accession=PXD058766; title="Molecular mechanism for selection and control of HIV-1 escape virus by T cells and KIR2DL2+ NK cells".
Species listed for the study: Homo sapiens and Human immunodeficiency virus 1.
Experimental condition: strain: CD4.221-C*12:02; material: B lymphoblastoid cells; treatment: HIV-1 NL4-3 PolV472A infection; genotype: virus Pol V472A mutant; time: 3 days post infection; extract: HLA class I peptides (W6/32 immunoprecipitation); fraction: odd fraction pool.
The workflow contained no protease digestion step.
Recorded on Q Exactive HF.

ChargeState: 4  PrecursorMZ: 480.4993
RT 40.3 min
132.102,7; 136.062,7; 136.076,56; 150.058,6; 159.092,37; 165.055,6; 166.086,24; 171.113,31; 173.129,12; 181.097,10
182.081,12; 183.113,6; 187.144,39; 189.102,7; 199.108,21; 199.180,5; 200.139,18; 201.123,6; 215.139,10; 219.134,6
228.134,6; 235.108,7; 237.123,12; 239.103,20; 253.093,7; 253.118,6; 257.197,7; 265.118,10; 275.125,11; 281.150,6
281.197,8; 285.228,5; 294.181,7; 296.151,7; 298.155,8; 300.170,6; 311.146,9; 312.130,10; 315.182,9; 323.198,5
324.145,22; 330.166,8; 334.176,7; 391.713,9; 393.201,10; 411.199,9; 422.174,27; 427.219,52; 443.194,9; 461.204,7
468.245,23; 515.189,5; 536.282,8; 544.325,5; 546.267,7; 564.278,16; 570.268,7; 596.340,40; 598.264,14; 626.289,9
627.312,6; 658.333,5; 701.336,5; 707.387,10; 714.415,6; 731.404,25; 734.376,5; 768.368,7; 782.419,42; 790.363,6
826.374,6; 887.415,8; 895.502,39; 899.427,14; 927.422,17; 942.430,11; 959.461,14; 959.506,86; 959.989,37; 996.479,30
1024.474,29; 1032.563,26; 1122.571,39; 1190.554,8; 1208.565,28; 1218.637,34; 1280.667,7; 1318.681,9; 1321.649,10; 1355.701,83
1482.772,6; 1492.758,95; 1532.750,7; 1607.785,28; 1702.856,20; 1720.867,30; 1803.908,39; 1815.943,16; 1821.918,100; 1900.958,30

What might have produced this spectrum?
{"PTLDHHWHLWKKTYG": 0.99}

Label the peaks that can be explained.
[(239.103, "y2"), (468.245, "y4"), (596.340, "y5"), (782.419, "y6"), (391.713, "y6++"), (895.502, "y7"), (1032.563, "y8"), (1218.637, "y9"), (1355.701, "y10"), (1492.758, "y11"), (1607.785, "y12"), (1720.867, "y13"), (1821.918, "y14"), (199.108, "b2"), (427.219, "b4"), (564.278, "b5"), (701.336, "b6"), (887.415, "b7"), (1024.474, "b8"), (1702.856, "y13-H2O"), (1803.908, "y14-H2O"), (181.097, "b2-H2O"), (294.181, "b3-H2O"), (546.267, "b5-H2O"), (171.113, "a2"), (536.282, "a5"), (996.479, "a8"), (959.989, "precursor++"), (187.144, "int(TL-CO)"), (215.139, "int(TL)"), (237.123, "int(TY-CO)"), (253.093, "int(DH)"), (257.197, "int(KK)"), (265.118, "int(TY)"), (275.125, "int(HH)"), (296.151, "int(HW-CO)"), (300.170, "int(LW)"), (315.182, "int(WK)"), (324.145, "int(HW)"), (330.166, "int(TLD)"), (461.204, "int(HHW)"), (544.325, "int(WKKT)"), (598.264, "int(HHWH)"), (136.076, "imm(Y)"), (159.092, "imm(W)")]

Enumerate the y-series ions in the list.
y2, y4, y5, y6, y7, y8, y9, y10, y11, y12, y13 and y14.

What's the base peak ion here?
m/z 1821.918 is assigned as y14, that is, the last 14 residues (TLDHHWHLWKKTYG), charge 1+.

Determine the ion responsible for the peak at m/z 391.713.
The ion at m/z 391.713 is y6++, corresponding to the last 6 residues (WKKTYG), charge 2+.

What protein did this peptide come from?
Cathepsin S (CTSS, P25774, Homo sapiens), residues 22 to 36.